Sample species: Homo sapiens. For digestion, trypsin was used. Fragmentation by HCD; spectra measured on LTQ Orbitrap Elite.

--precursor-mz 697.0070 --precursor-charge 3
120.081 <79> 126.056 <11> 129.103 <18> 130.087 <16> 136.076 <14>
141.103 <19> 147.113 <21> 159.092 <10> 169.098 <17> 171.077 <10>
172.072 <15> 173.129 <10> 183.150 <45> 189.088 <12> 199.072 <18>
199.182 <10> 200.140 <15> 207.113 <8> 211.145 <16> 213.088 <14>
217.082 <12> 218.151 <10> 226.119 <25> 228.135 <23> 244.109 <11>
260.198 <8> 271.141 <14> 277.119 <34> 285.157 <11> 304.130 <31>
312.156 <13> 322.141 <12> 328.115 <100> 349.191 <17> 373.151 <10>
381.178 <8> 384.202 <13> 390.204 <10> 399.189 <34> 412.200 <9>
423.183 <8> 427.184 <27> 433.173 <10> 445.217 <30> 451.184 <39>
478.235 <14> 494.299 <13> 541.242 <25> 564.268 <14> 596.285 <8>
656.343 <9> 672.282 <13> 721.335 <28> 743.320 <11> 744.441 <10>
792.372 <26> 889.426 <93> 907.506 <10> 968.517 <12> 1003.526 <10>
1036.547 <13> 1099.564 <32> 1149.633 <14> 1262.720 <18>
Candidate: SSFEIPDDVPLPAGWEMAK, probability 99%
Elemental formula: C95H141N21O30S; Theoretical neutral mass: 2087.9874 Da; Precursor mass error: +5.6 ppm; Explained intensity: 59%; Cleavages seen: 11 of 18; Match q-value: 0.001; Protein: Transcriptional coactivator YAP1 (YAP1, P46937); Taxon: Homo sapiens; Order taken from the database: S1-F3, P6-V9, P10-L11, G14-W15
Explained peaks:
120.08	immonium F
129.10	y1-H2O
130.09	y1-NH3
147.11	y1
159.09	immonium W
200.14	y2-H2O
218.15	y2
226.12	internal PAG
304.13	b3-H2O
312.16	internal DVP
322.14	b3
328.12	internal PDD
349.19	y3
373.15	internal GWE
390.20	internal FEI
412.20	internal PAGW
427.18	internal PDDV
433.17	b4-H2O
445.22	y8^2
451.18	b4
478.24	y4
541.24	internal PAGWE
564.27	b5
672.28	internal PAGWEM
721.34	y6
792.37	y7
889.43	y8
1099.56	y10